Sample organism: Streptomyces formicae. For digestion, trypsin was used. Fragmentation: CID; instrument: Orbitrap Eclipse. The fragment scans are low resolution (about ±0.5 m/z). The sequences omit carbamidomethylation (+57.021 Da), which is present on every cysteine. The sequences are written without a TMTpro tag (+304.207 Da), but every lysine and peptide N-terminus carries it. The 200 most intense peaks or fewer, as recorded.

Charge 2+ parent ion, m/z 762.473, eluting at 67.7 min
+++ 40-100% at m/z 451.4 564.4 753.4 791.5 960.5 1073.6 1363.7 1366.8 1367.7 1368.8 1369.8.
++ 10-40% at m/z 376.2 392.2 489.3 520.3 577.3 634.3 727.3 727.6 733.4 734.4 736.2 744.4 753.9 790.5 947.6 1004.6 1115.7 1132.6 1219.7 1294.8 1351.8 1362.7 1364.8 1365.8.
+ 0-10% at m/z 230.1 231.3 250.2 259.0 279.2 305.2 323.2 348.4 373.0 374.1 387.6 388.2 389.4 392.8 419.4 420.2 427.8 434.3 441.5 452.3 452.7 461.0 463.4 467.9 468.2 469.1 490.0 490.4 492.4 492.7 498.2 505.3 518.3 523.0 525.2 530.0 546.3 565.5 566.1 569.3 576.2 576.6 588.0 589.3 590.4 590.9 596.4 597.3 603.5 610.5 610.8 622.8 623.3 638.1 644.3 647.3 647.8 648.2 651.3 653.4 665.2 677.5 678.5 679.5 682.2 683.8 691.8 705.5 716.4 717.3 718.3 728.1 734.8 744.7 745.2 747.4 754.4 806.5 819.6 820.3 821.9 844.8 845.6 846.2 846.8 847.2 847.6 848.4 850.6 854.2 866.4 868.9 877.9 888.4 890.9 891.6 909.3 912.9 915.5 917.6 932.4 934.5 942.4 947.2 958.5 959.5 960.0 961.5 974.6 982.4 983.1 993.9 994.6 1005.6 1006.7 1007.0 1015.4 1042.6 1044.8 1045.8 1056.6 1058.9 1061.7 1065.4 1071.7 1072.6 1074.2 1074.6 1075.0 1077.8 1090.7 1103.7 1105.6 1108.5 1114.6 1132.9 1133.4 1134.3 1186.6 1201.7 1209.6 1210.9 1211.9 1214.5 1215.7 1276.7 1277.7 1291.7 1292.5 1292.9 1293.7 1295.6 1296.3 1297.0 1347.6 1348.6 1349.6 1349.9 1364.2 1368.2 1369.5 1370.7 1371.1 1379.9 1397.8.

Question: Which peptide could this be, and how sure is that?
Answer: SQGGVGGLLK (0.99)

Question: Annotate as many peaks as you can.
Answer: b1 392.2; y1 451.4; y1 isotope 452.3; b2 520.3; y2 564.4; y2 isotope 565.5; b3 577.3; b4 634.3; y3 677.5; y3 isotope 678.5; b5 733.4; y4 734.4; p-H2O++ 753.4; b6 790.5; y5 791.5; b7 847.6; b7 isotope 848.4; y7 947.6; b8 960.5; b8 isotope 961.5; y8 1004.6; y8 isotope 1005.6; b9-NH3 1056.6; b9 1073.6; y9-NH3 1115.7; y9 1132.6